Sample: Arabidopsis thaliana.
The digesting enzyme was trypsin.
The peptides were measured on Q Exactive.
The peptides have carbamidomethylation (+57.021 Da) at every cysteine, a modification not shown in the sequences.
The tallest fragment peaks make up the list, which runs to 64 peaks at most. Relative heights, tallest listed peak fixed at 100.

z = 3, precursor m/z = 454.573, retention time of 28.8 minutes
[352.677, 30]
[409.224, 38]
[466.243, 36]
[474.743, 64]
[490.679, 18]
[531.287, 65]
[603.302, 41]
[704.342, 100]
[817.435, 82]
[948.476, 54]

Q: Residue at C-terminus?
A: Arginine (R).

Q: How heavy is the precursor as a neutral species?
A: First m/z − 1.00728, then × 3: 1360.697 Da.

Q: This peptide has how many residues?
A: Peptide length = 11 residues.

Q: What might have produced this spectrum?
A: NSVLMITHYQR
Certainty: 99%

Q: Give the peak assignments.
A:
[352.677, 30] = y5++
[409.224, 38] = y6++
[466.243, 36] = y3+
[474.743, 64] = y7++
[490.679, 18] = unassigned
[531.287, 65] = y8++
[603.302, 41] = y4+
[704.342, 100] = y5+
[817.435, 82] = y6+
[948.476, 54] = y7+

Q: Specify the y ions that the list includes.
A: y3, y4, y5, y6, y7 and y8.